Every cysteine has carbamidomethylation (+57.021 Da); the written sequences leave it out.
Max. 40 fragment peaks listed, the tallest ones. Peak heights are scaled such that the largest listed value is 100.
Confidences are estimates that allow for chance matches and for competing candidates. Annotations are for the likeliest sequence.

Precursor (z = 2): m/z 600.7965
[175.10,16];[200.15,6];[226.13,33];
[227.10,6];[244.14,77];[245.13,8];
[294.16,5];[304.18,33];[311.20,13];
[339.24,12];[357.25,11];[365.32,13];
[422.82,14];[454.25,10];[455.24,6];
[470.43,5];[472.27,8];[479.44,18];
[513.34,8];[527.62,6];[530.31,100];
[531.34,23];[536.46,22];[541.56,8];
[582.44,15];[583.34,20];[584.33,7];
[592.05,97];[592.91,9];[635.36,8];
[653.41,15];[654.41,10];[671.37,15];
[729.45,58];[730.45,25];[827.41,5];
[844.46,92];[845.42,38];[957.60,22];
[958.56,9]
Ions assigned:
175.10	y1 +R
304.18	y2 +E
530.31	y4 +PE
729.45	y6 +KA
365.32	y6(2+)
844.46	y7 +D
422.82	y7(2+)
957.60	y8 +I
479.44	y8(2+)
536.46	y9(2+) +N
244.14	b2 +EN
357.25	b3 +I
472.27	b4 +D
671.37	b6 +KA
513.34	y4-NH3
827.41	y7-NH3
470.43	y8-H2O(2+)
226.13	b2-H2O
339.24	b3-H2O
454.25	b4-H2O
653.41	b6-H2O
583.34	b5-NH3 or y5-H2O
592.05	p-H2O(2+)
531.34	y4 isotope
730.45	y6 isotope
845.42	y7 isotope
958.56	y8 isotope
Match: ENIDKAPEER
Probability: 99%
Modifications: none
Elemental formula: C49H81N15O20
Monoisotopic mass: 1199.5782 Da
Mass error: +0.2 ppm
Share of listed intensity explained: 88%
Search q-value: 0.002
Neutral mass: 1199.578 Da
Peptide ends: one end was not made by the enzyme
Residues the ladder does not order: K5-A6, P7-E8

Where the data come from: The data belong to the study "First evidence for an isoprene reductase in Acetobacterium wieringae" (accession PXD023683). Sample details: organism: enrichment culture (Acetobacterium wieringae and Comamonas sp.); material: cells; medium: H2/bicarbonate minimal medium; treatment: isoprene; time: 10 days. Digest: trypsin. Fragmentation by HCD; spectra measured on Orbitrap Fusion Lumos. Low-resolution MS/MS; allow 0.5 m/z on fragment masses.